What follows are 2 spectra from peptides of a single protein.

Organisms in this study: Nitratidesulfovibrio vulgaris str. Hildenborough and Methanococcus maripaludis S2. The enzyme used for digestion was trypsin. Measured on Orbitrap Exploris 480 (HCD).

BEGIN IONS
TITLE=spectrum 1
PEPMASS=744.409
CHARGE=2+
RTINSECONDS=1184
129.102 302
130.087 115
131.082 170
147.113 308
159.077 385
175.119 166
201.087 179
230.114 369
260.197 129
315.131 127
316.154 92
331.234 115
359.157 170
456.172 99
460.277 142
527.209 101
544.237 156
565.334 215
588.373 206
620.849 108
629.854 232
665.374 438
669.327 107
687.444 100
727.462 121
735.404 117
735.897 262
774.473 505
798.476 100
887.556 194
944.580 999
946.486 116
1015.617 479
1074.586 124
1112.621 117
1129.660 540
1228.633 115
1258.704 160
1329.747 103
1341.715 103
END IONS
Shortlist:
1) SAAENAGLSVKEALK 99%
Assignments:
147.113,y1
260.197,y2
331.234,y3
460.277,y4
588.373,y5
687.444,y6
774.473,y7
887.556,y8
944.580,y9
1015.617,y10
1129.660,y11
565.334,y11++
1258.704,y12
629.854,y12++
1329.747,y13
665.374,y13++
159.077,b2
230.114,b3
359.157,b4
544.237,b6
1341.715,b14
129.102,y1-H2O
130.087,y1-NH3
620.849,y12-H2O++
456.172,b5-NH3
527.209,b6-NH3
131.082,a2
735.404,p-H2O++
735.897,p-NH3++
201.087,int(AE)
315.131,int(AEN)

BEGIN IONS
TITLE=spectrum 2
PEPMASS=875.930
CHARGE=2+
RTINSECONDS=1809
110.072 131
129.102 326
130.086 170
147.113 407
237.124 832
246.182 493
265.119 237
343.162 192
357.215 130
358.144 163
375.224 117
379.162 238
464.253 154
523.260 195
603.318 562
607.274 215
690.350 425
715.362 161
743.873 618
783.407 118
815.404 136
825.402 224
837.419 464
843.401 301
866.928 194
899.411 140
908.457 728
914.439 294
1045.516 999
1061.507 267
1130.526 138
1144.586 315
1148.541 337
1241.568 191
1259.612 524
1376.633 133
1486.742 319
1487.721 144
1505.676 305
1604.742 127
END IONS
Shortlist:
1) TYGGIDVHAFSPMEVK 99%
Assignments:
147.113,y1
246.182,y2
375.224,y3
603.318,y5
690.350,y6
837.419,y7
908.457,y8
1045.516,y9
523.260,y9++
1144.586,y10
1259.612,y11
715.362,y13++
1486.742,y14
743.873,y14++
825.402,y15++
265.119,b2
379.162,b4
607.274,b6
843.401,b8
914.439,b9
1061.507,b10
1148.541,b11
1376.633,b13
1505.676,b14
1604.742,b15
129.102,y1-H2O
130.086,y1-NH3
357.215,y3-H2O
1130.526,b11-H2O
237.124,a2
815.404,a8
866.928,p-H2O++
343.162,int(GGID)
358.144,int(PME)
110.072,immonium H

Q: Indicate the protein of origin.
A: 5-amino-6-(D-ribitylamino)uracil--L-tyrosine 4-hydroxyphenyl transferase 1 (cofH1, Q6M161, Methanococcus maripaludis).

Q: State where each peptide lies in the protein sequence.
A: TYGGIDVHAFSPMEVK (128-143), SAAENAGLSVKEALK (144-158).

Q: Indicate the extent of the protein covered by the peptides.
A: Coverage = 31/359 residues = 9%.